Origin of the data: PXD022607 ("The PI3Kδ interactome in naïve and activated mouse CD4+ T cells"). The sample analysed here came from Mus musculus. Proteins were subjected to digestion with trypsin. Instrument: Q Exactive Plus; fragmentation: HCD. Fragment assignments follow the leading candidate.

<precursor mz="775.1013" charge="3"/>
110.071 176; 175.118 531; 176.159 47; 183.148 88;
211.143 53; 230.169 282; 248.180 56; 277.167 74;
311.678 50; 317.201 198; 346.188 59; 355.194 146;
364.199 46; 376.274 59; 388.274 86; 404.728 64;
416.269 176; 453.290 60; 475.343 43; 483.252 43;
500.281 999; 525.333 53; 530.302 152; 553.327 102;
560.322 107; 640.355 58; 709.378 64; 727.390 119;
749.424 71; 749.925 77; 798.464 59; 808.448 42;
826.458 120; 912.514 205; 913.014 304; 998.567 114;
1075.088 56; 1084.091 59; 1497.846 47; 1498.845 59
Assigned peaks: 175.12 y_1 +R | 500.28 y_4 +PID | 530.30 y_7^2 +SK[+229.1629]D | 1497.85 y_11 | 749.42 y_11^2 | 317.20 b_1 +[+229.1629]-S | 416.27 b_2 +V | 553.33 b_3 +H | 277.17 b_3^2 | 640.36 b_4 +S | 727.39 b_5 +S | 364.20 b_5^2 | 826.46 b_6 +V | 912.51 b_13^2 | 1075.09 b_16^2 +PID | 483.25 y_4-NH3 | 311.68 b_4-H2O^2 | 709.38 b_5-H2O | 355.19 b_5-H2O^2 | 808.45 b_6-H2O | 404.73 b_6-H2O^2 | 388.27 a_2 | 525.33 a_3 | 798.46 a_6 | 183.15 internal PL-CO | 211.14 internal PL | 560.32 internal N[+0.9840]SK[+229.1629] | 110.07 immonium H | 230.17 whole tag | 749.93 y_11^2 13C | 913.01 b_13^2 13C | 1498.85 y_11 13C
Possible peptides:
* [+229.1629]-SVHSSVPLLN[+0.9840]SK[+229.1629]DPIDR, 95%
Modified residues: a TMT 6/10/11-plex tag on the N-terminus, deamidation on N10 and a TMT 6/10/11-plex tag on K12 | Precursor error: -5.5 ppm | Matched intensity: 90% | Backbone bonds with an ion: 9 of 16 | Measured neutral mass: 2322.282 Da